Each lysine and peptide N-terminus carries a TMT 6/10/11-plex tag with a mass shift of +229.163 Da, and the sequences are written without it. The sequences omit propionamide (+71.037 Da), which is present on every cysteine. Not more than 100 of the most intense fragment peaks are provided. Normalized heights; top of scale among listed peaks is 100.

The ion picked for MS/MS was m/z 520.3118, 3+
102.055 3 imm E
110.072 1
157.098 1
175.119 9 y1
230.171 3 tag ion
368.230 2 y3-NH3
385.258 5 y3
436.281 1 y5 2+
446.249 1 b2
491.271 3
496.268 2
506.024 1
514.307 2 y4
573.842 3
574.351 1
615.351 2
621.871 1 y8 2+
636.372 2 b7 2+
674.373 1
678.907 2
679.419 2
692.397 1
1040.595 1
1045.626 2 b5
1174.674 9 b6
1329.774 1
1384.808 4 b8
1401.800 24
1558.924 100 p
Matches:
  SELEKEPLR - 99%
Explained intensity: 75% | Cleavages seen: 7 of 8 | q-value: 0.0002 | Taxon: Mus musculus | Precursor neutral mass: 1557.914 Da | Order not fixed by the main ion series: L3-E4

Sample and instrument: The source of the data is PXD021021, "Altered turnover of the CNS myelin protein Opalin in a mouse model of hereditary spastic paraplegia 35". The sample material stems from Mus musculus. Experimental condition: material: brain myelin; mixed conditions: wild type and FA2H knockout at 6, 13 and 17 months. The proteins were cleaved with trypsin. Run on LTQ Orbitrap Velos. Where isotope peaks gave a fragment's charge, it was converted to its singly charged m/z.